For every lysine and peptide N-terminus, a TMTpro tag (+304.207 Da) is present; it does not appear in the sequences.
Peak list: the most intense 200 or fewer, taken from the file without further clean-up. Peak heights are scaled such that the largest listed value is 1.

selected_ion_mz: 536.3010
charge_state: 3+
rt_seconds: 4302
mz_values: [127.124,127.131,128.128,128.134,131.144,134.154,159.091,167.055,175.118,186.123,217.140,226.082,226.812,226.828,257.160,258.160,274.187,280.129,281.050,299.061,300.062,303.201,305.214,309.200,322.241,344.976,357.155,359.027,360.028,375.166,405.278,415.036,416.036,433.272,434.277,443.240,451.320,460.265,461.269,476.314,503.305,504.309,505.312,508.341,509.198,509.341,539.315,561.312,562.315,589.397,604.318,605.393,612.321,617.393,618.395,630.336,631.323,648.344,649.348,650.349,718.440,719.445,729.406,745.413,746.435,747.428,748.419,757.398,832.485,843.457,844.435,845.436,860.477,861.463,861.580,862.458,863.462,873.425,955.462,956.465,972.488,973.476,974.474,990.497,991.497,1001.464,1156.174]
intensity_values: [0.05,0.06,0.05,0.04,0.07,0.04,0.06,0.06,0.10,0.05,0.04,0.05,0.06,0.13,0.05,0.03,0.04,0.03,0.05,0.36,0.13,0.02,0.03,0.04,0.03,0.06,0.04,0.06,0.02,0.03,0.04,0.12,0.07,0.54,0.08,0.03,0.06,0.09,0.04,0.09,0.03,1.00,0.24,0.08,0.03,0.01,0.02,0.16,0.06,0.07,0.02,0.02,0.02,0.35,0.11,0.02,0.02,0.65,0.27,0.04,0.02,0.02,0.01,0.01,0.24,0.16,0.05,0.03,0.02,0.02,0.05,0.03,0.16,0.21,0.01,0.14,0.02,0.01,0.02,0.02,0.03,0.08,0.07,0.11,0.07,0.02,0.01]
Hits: {"QALENVSTWVR": 0.99}
Modified residues: only the fixed ones
Chemical formula: C65[13C]7H116N18[15N]2O21
Theoretical neutral mass: 1605.8799 Da
Precursor mass error: +0.8 ppm
Bond coverage: 10 of 10
Neutral mass: 1605.881 Da
Stretches of unproven order: none
Labelled peaks:
127.124,reporter ion
127.131,reporter ion
128.128,reporter ion
128.134,reporter ion
131.144,reporter ion
134.154,reporter ion
159.091,immonium W
175.118,y1
257.160,y2-NH3
274.187,y2
305.214,tag ion
357.155,int(STW-H2O)
375.166,int(STW)
405.278,a1
433.272,b1
434.277,b1 isotope
443.240,y3-NH3
460.265,y3
461.269,y3 isotope
476.314,a2
504.309,b2
505.312,b2 isotope
561.312,y4
562.315,y4 isotope
589.397,a3
617.393,b3
618.395,b3 isotope
630.336,y5-H2O
631.323,y5-NH3
648.344,y5
649.348,y5 isotope
650.349,y5 2nd isotope
718.440,a4
719.445,a4 isotope
729.406,b4-NH3
746.435,b4
832.485,a5
843.457,b5-NH3
844.435,y7-NH3
845.436,y7-NH3 isotope
860.477,b5
861.463,y7
972.488,y8-H2O
973.476,y8-NH3
974.474,y8-NH3 isotope
990.497,y8
991.497,y8 isotope

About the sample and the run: Protein digestion was performed with trypsin. Acquired on Orbitrap Fusion Lumos.